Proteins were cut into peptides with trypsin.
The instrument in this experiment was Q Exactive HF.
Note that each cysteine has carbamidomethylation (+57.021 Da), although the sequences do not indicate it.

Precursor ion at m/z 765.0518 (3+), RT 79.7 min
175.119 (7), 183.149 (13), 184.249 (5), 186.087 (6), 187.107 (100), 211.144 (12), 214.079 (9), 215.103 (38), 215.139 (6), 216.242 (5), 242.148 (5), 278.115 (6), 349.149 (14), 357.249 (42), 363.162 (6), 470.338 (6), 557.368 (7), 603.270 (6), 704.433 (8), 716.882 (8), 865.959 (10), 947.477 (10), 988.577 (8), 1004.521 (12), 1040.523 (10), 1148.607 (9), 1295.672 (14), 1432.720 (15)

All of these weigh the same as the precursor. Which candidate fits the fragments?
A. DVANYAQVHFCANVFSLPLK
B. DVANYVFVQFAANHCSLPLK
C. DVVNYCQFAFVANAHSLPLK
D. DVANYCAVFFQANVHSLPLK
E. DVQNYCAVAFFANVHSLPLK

A - DVANYAQVHFCANVFSLPLK.

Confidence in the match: 0.99
Annotation:
183.149  internal LP-CO
186.087  internal AN
187.107  a2
211.144  internal LP
215.103  b2
278.115  internal NY
349.149  internal ANY
357.249  y3
470.338  y4
557.368  y5
704.433  y6
716.882  y12(2+)
865.959  y15(2+)
947.477  y16(2+)
988.577  y9
1004.521  y17(2+)
1148.607  y10
1295.672  y11
1432.720  y12